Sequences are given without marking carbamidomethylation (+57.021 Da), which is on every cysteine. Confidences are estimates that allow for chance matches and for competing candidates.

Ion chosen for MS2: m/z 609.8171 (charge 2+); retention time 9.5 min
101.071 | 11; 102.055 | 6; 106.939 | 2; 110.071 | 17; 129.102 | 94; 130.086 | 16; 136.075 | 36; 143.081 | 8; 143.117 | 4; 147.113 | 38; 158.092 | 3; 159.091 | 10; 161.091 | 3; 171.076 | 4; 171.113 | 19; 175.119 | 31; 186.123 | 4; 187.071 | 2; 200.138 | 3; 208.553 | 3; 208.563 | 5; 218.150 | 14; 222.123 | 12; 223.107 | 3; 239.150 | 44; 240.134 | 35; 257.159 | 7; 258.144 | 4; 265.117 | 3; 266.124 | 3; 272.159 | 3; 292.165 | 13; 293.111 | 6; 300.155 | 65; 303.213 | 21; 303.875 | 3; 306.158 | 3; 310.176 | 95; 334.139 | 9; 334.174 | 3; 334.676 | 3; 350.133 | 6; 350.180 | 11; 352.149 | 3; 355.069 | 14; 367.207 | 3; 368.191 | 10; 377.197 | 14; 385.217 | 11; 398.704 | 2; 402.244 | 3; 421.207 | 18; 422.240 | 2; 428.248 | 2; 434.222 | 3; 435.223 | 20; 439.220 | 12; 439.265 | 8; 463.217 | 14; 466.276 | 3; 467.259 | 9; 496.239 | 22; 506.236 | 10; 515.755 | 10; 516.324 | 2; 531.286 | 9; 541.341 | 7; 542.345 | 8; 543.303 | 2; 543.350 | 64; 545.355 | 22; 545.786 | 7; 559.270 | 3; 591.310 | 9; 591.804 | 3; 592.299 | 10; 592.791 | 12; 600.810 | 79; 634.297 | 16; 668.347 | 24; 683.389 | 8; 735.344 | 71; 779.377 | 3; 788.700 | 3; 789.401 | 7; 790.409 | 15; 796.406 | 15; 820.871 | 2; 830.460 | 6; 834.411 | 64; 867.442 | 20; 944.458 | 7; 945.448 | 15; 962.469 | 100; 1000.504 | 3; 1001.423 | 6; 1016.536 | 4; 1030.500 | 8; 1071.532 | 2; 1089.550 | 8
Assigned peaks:
m/z 101.071: a1
m/z 102.055: imm E
m/z 158.092: y1-NH3
m/z 175.119: y1
m/z 239.150: b2-H2O
m/z 240.134: b2-NH3
m/z 257.159: b2
m/z 306.158: y2
m/z 367.207: b3-H2O
m/z 368.191: b3-NH3
m/z 377.197: y3
m/z 385.217: b3
m/z 466.276: b4-H2O
m/z 467.259: b4-NH3
m/z 506.236: y4
m/z 545.786: y9++
m/z 600.810: p-H2O++
m/z 634.297: y5
m/z 735.344: y6
m/z 834.411: y7
m/z 944.458: y8-H2O
m/z 945.448: y8-NH3
m/z 962.469: y8
Candidate peptides:
1) QKQVTQEAMR | high, 99%
Calculated mass: 1217.6187 Da | Error: +0.8 ppm | Bond coverage: 9 of 9 | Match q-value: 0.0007 | Protein: Isoform 2 of Titin (TTN, Q8WZ42-2) | Protein positions: 547-556 | Organism: Homo sapiens

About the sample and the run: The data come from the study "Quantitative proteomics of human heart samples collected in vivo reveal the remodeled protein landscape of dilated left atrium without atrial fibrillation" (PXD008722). The material is from Homo sapiens. Sample details: material: right atrium biopsy; clinical group: mitral valve regurgitation; fraction: 11. Digest: trypsin. Instrument: Q Exactive (fragmentation by HCD).